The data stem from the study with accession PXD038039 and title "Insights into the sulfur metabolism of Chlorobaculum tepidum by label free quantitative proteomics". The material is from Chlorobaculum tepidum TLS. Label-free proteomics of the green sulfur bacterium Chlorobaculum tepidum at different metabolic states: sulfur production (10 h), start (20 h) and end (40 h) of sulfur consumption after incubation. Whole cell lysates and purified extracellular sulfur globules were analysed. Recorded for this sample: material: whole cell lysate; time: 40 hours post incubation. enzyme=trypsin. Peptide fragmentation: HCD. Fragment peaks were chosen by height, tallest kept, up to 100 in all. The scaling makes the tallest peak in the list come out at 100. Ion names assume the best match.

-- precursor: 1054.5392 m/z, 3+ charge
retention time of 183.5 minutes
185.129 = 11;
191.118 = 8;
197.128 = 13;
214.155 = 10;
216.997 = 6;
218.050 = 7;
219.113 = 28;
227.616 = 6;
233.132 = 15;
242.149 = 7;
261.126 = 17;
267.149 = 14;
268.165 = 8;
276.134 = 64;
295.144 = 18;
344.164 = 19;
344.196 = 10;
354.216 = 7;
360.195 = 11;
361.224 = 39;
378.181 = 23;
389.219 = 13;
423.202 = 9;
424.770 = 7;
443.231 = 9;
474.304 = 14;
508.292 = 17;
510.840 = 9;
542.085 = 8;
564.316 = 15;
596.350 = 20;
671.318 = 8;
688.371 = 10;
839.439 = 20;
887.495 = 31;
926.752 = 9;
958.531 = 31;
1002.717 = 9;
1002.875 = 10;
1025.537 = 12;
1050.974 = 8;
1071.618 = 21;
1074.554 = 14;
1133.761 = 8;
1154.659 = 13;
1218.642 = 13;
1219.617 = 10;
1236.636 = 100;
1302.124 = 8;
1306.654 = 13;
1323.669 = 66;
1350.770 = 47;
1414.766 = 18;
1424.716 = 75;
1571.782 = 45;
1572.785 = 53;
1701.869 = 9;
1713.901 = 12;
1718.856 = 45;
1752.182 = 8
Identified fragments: 474.304 y4, 887.495 y8, 958.531 y9 +A, 1071.618 y10 +I, 1218.642 y11 +M[+15.9949], 1414.766 y13 +PV, 1074.554 y19 2+, 261.126 b2 +M[+15.9949]I, 360.195 b3 +V, 688.371 b6 +TIN, 1154.659 y11-CH4SO, 1350.770 y13-CH4SO, 197.128 b2-CH4SO, 443.231 b4-H2O, 839.439 b8-NH3, 233.132 a2
Peptide call: M[+15.9949]IVTINPATGEQLAEYPVM[+15.9949]IAGQIDSVLR
Match confidence: probable
Mods: oxidation on M1 and oxidation on M19 | Formula: C138H229N35O45S2 | Calculated monoisotopic mass: 3160.6148 Da | Share of listed intensity explained: 25% | Protein: Aldehyde dehydrogenase family protein (CT1573, Q8KC53) | Protein positions: 1-29 | Measured neutral mass: 3160.596 Da | Order taken from the database: M1-I2, T4-N6, P7-G10, E11-Y16, P17-V18, G22-D25, S26-R29
Further peaks fit a co-eluting peptide: FAGIFFTSPNSVQFFLER [z=2] - 219.113 b2, 276.134 b3, 389.219 b4, 564.316 y4, 1025.537 y8, 1236.636 y10, 1323.669 y11, 1424.716 y12, 1571.782 y13, 1718.856 y14